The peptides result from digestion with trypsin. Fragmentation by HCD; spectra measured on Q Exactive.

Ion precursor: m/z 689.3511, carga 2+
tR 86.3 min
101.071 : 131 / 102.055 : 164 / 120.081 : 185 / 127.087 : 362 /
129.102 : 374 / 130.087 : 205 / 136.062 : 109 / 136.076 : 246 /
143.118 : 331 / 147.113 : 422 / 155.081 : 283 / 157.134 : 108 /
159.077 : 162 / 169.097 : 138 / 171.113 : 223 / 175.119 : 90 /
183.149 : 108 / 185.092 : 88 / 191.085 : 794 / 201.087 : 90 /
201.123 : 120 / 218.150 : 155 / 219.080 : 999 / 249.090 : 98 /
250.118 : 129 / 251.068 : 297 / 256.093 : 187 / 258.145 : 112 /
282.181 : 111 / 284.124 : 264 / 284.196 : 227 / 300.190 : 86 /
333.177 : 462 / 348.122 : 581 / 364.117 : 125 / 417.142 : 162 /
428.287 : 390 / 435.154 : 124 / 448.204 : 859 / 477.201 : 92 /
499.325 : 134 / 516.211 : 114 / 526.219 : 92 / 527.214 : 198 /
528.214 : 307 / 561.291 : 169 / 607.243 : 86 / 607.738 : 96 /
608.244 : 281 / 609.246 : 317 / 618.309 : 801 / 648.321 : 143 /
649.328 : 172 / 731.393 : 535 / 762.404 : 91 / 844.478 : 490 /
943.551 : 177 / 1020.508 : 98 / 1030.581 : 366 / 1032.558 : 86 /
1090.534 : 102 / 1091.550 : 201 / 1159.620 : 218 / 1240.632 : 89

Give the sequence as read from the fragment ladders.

The 2+ precursor at m/z 689.3511 corresponds to a neutral mass of 1376.688 Da.

y series from the C-terminal end, starting value H2O + H+ (19.018):
y1 147.113: +128.095 = K
y 333.177: +186.064 = possibly W, or A + D, or E + G
y 448.204: +115.027 = maybe D
y 561.291: +113.087 = L/I
y 618.309: +57.018 = G
y 731.393: +113.084 = L/I
y 844.478: +113.085 = L/I
y 943.551: +99.073 = V
y 1030.581: +87.030 = S
y 1159.620: +129.039 = E
Subtracting the last y ion from MH+: 218.07 = possibly A + M(+15.99), or M + S

b ladder, starting at 1.007 for a proton, read from the N-terminus:
b2 219.080: +218.073 = possibly A + M(+15.99), or M + S
b3 348.122: +129.042 = E
b4 435.154: +87.032 = S

Reading, N- to C-terminus: [218.073 Da]ESVLLGL[115.027 Da][186.064 Da]K (unresolved stretches are given as masses). Each L may be isoleucine.

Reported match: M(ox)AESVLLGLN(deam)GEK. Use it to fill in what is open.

M(ox)A weighs 218.073, for the gap of 218.073.
N(deam) weighs 115.027, for the gap of 115.027.
GE weighs 186.064, for the gap of 186.064.
Total: 1376.686 Da calculated, 1376.688 Da from the precursor.

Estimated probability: 0.99
Assignments:
147.113 → y1
333.177 → y3
448.204 → y4
561.291 → y5
618.309 → y6
731.393 → y7
844.478 → y8
943.551 → y9
1030.581 → y10
1159.620 → y11
219.080 → b2
348.122 → b3
435.154 → b4
129.102 → y1-H2O
130.087 → y1-NH3
258.145 → y2-H2O
155.081 → b2-CH4SO
284.124 → b3-CH4SO
417.142 → b4-H2O
516.211 → b5-H2O
191.085 → a2
143.118 → internal LG-CO
171.113 → internal LG
201.087 → internal AE
282.181 → internal SVL-H2O
284.196 → internal LLG
300.190 → internal SVL
102.055 → immonium E